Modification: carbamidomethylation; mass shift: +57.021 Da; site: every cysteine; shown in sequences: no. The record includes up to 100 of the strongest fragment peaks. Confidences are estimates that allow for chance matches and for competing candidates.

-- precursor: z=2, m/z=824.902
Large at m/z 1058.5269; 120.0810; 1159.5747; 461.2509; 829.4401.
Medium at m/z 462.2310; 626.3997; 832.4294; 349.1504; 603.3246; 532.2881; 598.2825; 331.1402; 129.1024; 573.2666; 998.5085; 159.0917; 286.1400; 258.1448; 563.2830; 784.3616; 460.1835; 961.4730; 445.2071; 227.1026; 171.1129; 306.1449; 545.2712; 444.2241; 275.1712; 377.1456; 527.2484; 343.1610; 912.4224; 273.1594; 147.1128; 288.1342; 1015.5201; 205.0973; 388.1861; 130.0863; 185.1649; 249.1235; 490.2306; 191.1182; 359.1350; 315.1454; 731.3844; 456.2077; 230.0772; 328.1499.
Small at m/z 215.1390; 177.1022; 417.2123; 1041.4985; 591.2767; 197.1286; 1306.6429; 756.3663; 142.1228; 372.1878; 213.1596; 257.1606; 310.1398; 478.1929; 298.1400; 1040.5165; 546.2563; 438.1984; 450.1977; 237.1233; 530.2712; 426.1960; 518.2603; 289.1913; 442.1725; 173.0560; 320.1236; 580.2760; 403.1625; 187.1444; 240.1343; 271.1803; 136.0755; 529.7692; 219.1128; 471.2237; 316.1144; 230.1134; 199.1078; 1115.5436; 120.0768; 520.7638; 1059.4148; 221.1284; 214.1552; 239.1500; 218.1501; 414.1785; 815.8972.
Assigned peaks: 147.1128 (y1 +K) | 275.1712 (y2 +Q) | 461.2509 (y3 +W) | 532.2881 (y4 +A) | 603.3246 (y5 +A) | 731.3844 (y6 +Q) | 832.4294 (y7 +T) | 961.4730 (y8 +E) | 1058.5269 (y9 +P) | 529.7692 (y9²⁺) | 1159.5747 (y10 +T) | 1306.6429 (y11 +F) | 171.1129 (b2 +LG) | 286.1400 (b3 +N[Deamidated]) | 343.1610 (b4 +G) | 490.2306 (b5 +F) | 591.2767 (b6 +T) | 129.1024 (y1-H2O) | 130.0863 (y1-NH3) | 257.1606 (y2-H2O) | 444.2241 (y3-NH3) | 1040.5165 (y9-H2O) | 1041.4985 (y9-NH3) | 520.7638 (y9-H2O²⁺) | 573.2666 (b6-H2O) | 258.1448 (a3) | 563.2830 (a6) | 815.8972 (p-H2O²⁺) | 173.0560 (int GN[Deamidated]) | 177.1022 (int GF-CO) | 199.1078 (int TP) | 205.0973 (int GF) | 221.1284 (int FT-CO) | 227.1026 (int PE) | 230.0772 (int GN[Deamidated]G) | 230.1134 (int TQ) | 249.1235 (int FT) | 288.1342 (int GFT-H2O) | 306.1449 (int GFT) | 310.1398 (int TPE-H2O) | 315.1454 (int WQ) | 320.1236 (int N[Deamidated]GF) | 328.1499 (int TPE) | 372.1878 (int TQAA) | 377.1456 (int GN[Deamidated]GF) | 456.2077 (int PETQ) | 527.2484 (int PETQA) | 598.2825 (int PETQAA) | 120.0810 (F immonium) | 159.0917 (W immonium) | 530.2712 (y9²⁺+i)
Hits: {"LGN[Deamidated]GFTPETQAAWQK": 0.99}
Calculated mass: 1647.7893 Da
Backbone bonds with an ion: 13 of 14
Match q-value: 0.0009
Taxon: Dicentrarchus labrax
Precursor neutral mass: 1647.789 Da

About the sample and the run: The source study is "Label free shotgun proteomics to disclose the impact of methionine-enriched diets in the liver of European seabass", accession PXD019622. The analysed material came from Dicentrarchus labrax. Sample conditions: material: liver; time: 85 days of feeding. Cleaved with trypsin. Mass spectrometer used: Q Exactive.